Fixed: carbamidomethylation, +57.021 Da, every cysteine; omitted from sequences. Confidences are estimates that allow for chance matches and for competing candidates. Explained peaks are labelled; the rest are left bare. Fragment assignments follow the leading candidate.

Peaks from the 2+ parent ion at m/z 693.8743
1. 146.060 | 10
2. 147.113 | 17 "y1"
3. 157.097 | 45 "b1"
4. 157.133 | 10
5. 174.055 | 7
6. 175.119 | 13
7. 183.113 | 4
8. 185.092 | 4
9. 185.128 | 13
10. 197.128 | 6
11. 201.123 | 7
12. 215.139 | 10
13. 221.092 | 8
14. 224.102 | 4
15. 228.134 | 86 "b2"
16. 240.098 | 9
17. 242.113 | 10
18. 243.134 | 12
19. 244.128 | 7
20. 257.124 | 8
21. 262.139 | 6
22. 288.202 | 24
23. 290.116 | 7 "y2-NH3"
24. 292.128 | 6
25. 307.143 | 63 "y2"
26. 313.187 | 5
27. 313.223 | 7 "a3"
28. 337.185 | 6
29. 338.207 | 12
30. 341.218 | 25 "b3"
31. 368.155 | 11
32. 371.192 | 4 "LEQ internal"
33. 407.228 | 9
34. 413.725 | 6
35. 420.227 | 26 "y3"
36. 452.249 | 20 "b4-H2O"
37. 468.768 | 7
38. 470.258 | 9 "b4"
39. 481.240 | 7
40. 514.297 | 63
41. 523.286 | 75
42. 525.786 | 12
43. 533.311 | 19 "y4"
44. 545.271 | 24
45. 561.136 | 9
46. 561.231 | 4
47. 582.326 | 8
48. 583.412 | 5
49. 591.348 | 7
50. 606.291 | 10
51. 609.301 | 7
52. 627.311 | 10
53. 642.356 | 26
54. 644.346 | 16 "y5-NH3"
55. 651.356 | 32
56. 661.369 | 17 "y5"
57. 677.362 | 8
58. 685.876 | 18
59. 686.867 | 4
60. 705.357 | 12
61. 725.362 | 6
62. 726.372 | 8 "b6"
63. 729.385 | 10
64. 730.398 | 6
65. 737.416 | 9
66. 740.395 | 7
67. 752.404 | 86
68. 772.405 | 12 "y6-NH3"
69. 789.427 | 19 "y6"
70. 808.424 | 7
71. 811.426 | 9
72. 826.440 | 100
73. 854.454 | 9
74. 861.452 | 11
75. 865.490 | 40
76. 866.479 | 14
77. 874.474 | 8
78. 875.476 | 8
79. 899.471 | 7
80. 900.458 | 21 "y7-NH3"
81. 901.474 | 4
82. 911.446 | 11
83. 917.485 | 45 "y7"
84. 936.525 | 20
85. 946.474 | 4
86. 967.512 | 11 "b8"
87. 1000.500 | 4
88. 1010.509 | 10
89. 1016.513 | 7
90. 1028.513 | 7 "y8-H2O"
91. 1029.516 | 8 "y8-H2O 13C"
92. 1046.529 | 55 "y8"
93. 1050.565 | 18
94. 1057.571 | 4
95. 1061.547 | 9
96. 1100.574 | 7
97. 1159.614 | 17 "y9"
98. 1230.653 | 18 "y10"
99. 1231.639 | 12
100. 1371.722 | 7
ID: [Carbamyl]-LALEQQQLICK (confidence 99%)
Modifications: carbamylation on the N-terminus | Monoisotopic mass: 1385.7337 Da | Precursor mass error: +0.3 ppm | Matched intensity: 36% | Taxon: Homo sapiens | Measured neutral mass: 1385.734 Da | Order taken from the database: none

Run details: Species sampled: Homo sapiens. Digestion of the proteins employed trypsin. Fragmentation mode: HCD.